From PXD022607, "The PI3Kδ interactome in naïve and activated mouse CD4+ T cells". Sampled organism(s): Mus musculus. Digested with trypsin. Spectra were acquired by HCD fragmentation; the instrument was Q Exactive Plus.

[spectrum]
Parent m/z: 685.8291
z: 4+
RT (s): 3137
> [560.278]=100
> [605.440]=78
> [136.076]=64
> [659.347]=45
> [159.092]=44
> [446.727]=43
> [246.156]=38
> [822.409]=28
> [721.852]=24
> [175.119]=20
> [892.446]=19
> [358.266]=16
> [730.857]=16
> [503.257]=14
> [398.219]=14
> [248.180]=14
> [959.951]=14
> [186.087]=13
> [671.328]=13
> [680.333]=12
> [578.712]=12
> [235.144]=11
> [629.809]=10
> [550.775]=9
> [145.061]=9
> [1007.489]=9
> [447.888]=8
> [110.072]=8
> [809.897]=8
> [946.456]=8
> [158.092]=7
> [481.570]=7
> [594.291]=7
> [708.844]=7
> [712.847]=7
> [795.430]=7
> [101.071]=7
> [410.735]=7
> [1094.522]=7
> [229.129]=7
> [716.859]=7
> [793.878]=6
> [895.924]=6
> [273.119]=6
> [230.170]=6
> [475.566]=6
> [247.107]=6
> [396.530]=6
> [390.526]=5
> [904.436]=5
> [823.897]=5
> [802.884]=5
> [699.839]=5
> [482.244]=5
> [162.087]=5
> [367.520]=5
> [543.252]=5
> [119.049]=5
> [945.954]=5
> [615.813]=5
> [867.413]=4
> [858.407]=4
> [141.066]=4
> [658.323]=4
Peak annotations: y1 +R 175.119; y2 +A 246.156; y5 +GAE 503.257; y6 +G 560.278; y7 +V 659.347; y8 +Y 822.409; y10 +GQ 1007.489; y11 +S 1094.522; b5 892.446; b5²⁺ 446.727; b6²⁺ +A 482.244; b7²⁺ +H 550.775; b7³⁺ 367.520; b8²⁺ +S 594.291; b8³⁺ 396.530; b9²⁺ +A 629.809; b10²⁺ +T 680.333; b11²⁺ +T 730.857; b12²⁺ +W 823.897; b13²⁺ +S 867.413; b14²⁺ +G 895.924; b15²⁺ +Q 959.951; y1-NH3 158.092; y2-NH3 229.129; y6-NH3 543.252; b6-NH3 946.456; b10-H2O²⁺ 671.328; b11-H2O²⁺ 721.852; b13-H2O²⁺ 858.407; int(SG) 145.061; int(GQ) 186.087; int(SGQ) 273.119; immonium Q 101.071; immonium H 110.072; immonium Y 136.076; immonium W 159.092; whole tag 230.170
Putative peptide: (+229.16)-NNYRN(+0.98)AHSATTWSGQYVGGAEAR
Assignment confidence: 0.55
Lower-ranked matches: (+229.16)-N(+0.98)NYRNAHSATTWSGQYVGGAEAR 0.30; (+229.16)-NN(+0.98)YRNAHSATTWSGQYVGGAEAR 0.10
Too few site-determining ions to place the modification firmly.
From protein: Streptavidin (P22629)
Protein positions: 105-127
Organism: Streptomyces avidinii
Observed mass: 2739.287 Da